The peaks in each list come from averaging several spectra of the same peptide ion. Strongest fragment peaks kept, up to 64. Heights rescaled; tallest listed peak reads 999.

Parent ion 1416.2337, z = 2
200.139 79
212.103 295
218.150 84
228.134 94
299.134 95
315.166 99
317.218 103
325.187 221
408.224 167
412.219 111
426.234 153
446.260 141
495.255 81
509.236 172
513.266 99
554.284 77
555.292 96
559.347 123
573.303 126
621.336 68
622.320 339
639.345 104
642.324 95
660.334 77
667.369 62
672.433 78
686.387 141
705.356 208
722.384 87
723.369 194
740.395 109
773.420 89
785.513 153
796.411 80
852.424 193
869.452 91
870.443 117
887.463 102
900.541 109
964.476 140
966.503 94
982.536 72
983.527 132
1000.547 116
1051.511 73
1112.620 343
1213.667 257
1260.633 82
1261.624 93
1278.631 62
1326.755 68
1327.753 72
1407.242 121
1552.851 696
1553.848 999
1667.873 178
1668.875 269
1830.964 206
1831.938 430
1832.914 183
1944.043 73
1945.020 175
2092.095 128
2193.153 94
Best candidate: QVSPN[Deamidated]LTFIYDPEITPDDLLLEVAK
Estimated confidence: 99%
PTMs: deamidation on N5
Matched intensity: 51%
Taxon: Escherichia coli
Peak annotations: 200.139 -> a2, 218.150 -> y2, 228.134 -> b2, 315.166 -> b3, 317.218 -> y3, 412.219 -> b4, 446.260 -> y4, 509.236 -> b5-H2O, 554.284 -> internal-PDDLL, 559.347 -> y5, 622.320 -> b6-H2O, 667.369 -> internal-PDDLLL, 672.433 -> y6, 723.369 -> b7-H2O, 785.513 -> y7, 870.443 -> b8-H2O, 900.541 -> y8, 983.527 -> b9-H2O, 1112.620 -> y10, 1213.667 -> y11, 1326.755 -> y12, 1327.753 -> y12 isotope, 1552.851 -> y14, 1553.848 -> y14 isotope, 1667.873 -> y15, 1668.875 -> y15 isotope

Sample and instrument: Sample organism: Escherichia coli. Ions fragmented via HCD.